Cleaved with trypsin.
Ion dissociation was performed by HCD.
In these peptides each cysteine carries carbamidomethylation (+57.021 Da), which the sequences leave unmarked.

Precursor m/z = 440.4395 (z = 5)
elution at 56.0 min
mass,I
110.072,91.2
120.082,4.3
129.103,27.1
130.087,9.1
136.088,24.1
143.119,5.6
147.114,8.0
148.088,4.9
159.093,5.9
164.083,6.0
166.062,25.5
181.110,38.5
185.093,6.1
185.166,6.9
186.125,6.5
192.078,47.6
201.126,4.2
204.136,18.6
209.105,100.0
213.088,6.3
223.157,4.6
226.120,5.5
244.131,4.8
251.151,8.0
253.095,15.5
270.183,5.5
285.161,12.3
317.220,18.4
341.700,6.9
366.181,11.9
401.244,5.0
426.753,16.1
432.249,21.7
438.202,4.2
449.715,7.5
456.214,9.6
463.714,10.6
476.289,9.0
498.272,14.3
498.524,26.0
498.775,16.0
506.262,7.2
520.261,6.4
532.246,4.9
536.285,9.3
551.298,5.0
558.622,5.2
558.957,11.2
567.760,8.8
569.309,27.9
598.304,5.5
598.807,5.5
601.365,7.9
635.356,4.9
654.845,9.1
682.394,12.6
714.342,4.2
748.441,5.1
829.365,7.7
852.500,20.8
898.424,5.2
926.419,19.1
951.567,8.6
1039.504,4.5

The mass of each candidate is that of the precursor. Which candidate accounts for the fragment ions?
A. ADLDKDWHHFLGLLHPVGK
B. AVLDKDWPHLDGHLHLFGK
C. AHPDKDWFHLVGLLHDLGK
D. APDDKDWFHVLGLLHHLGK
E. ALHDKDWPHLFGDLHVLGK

C: AHPDKDWFHLVGLLHDLGK.

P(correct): 99%
Annotation: immonium H 110.072, immonium F 120.082, y1-H2O 129.103, y1-NH3 130.087, y1 147.114, immonium W 159.093, a2 181.110, internal PD-CO 185.093, y2-H2O 186.125, y2 204.136, b2 209.105, internal PD 213.088, internal HL-CO 223.157, internal DK 244.131, internal HL 251.151, internal HD 253.095, internal LVG 270.183, y5++ 285.161, y3 317.220, y6++ 341.700, internal LHD 366.181, y11+++ 401.244, y8++ 426.753, y4 432.249, internal PDKD 456.214, y9++ 476.289, b13+++ 506.262, y5-H2O 551.298, b9++ 567.760, y5 569.309, y11++ 601.365, y6 682.394, y8 852.500, y9 951.567